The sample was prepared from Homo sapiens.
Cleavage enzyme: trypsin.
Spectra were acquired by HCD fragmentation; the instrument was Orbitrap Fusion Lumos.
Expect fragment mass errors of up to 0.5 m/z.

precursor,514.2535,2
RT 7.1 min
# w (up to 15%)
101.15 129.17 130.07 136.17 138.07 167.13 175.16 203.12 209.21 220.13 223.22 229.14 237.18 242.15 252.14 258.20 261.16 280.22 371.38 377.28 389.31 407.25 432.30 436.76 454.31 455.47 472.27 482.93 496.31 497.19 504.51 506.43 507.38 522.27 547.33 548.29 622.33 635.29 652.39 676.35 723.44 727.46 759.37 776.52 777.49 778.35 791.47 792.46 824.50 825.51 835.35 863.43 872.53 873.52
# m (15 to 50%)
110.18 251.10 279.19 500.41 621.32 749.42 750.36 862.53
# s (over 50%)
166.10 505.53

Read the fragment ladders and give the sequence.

The precursor is at m/z 514.2535, its charge is 2+, and its neutral mass is 1026.492 Da.

For the y series, read from the C-terminus and start from water plus a proton (19.018):
y1 175.16: +156.14 = R
y3 377.28: +202.12 = possibly A + M, or D + S, or T + T (order not shown)
y5 621.32: +244.04 = possibly D + E, or F + P, or L/I + M, or M(+15.99) + P (order not shown)
y6 749.42: +128.10 = K/Q
y7 862.53: +113.11 = L/I
Delta (MH+ - last y): 164.97 = residues left unassigned

From the N-terminus, the b series, with one proton (1.007) as its origin:
b(n) 166.10: +165.09 = residues left unassigned
b(n) 279.19: +113.09 = L/I
b(n) 407.25: +128.06 = K/Q
b(n) 522.27: +115.02 = D

b 522.27 plus y 377.28 differs from the neutral mass plus two protons by 128.96 = E

From these steps alone: (165.09 Da)L(K/Q)DE(202.12 Da)R. L stands for leucine or isoleucine, which have the same mass.

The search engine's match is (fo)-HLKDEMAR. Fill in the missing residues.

165.09 Da is (fo)-H, whose residues add up to 165.054.
202.12 Da is MA, whose residues add up to 202.078.
Calculated mass 1026.492 Da; observed 1026.492 Da.

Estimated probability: 85%
Labelled peaks: 110.18: imm(H); 138.07: a1; 166.10: b1; 175.16: y1; 229.14: y2-NH3; 251.10: a2; 261.16: b2-H2O; 279.19: b2; 377.28: y3; 389.31: b3-H2O; 407.25: b3; 505.53: parent-H2O++; 522.27: b4; 621.32: y5; 622.33: y5 13C; 749.42: y6; 750.36: y6 13C; 835.35: b7-H2O; 862.53: y7; 863.43: y7 13C